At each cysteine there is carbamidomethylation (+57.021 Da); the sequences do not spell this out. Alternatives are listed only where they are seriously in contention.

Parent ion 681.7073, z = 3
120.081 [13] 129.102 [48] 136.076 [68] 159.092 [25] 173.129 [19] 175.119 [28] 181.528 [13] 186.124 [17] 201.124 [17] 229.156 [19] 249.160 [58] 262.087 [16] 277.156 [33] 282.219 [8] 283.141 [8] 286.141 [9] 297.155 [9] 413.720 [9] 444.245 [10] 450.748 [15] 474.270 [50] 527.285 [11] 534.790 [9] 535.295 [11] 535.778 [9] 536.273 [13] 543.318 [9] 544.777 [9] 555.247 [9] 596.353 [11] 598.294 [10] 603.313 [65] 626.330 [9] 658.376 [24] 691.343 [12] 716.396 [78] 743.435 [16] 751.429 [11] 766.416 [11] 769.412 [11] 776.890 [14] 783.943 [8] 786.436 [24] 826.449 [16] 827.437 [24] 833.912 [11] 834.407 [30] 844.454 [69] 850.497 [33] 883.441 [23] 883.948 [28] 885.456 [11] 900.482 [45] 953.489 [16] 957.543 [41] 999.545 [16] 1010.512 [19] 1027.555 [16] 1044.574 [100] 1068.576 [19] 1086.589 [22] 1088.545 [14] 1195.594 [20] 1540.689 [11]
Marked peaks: internal-SL-CO = 173.129, y1 = 175.119, internal-SL = 201.124, y7-H2O(2+) = 413.720, b4 = 444.245, b8(2+) = 450.748, y4 = 474.270, b5-H2O = 527.285, b10-H2O(2+) = 534.790, b10-H2O(2+) 13C = 535.295, y5 = 603.313, b6 = 658.376, y6 = 716.396, b7-NH3 = 769.412, b7 = 786.436, y7-H2O = 826.449, y7-NH3 = 827.437, y7 = 844.454, b8-NH3 = 883.441, b8 = 900.482, y8 = 957.543, b9 = 999.545, y9-NH3 = 1027.555, y9 = 1044.574, b10-H2O = 1068.576, b10 = 1086.589
Sequences that fit:
  KSLDTLQNVSLQLEGLER (prob. 0.99)
PTMs: none; Intensity explained: 53%; Bonds covered: 11 of 17; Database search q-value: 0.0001; Protein match: Protein Daple (CCDC88C, Q9P219); Residues: 680-697; Measured neutral mass: 2042.100 Da

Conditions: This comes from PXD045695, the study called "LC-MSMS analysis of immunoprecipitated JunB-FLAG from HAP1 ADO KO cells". The sample material stems from Homo sapiens. Experimental condition: strain: HAP1; material: cells; genotype: ADO knockout, transfected with JUNB-FLAG plasmid; health: chronic myelogenous leukemia derived cell line; treatment: non-targeting control siRNA; dose: 25 nM siRNA; medium: IMDM; extract: JUNB-FLAG immunoprecipitation (Flag-Trap), Arg-C digest. Note that the data were acquired on Orbitrap Eclipse with HCD fragmentation.